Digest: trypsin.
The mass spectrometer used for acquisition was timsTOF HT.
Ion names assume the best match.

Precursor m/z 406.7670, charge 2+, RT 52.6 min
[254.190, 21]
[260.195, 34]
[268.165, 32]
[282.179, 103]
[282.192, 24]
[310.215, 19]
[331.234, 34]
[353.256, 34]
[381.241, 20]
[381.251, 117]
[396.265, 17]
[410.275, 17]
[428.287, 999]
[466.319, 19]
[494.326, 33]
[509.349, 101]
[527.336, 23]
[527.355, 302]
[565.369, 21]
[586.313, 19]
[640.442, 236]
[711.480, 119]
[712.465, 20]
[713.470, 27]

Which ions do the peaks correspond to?
260.195: y2
268.165: b3-H2O
282.179: internal-PAI
310.215: internal-LVP
331.234: y3
381.251: internal-ALVP
410.275: y4-H2O
428.287: y4
527.355: y5
640.442: y6
711.480: y7

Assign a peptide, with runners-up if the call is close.
TALVPAIK
Confidence: confident, 99%

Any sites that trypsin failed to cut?
No, none.

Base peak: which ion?
m/z 428.287 is labelled y4, which refers to the last 4 residues (PAIK), charge 1+.

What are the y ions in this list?
y2, y3, y4, y5, y6 and y7.

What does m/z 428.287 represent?
The signal at m/z 428.287 is annotated y4: the last 4 residues (PAIK), charge 1+.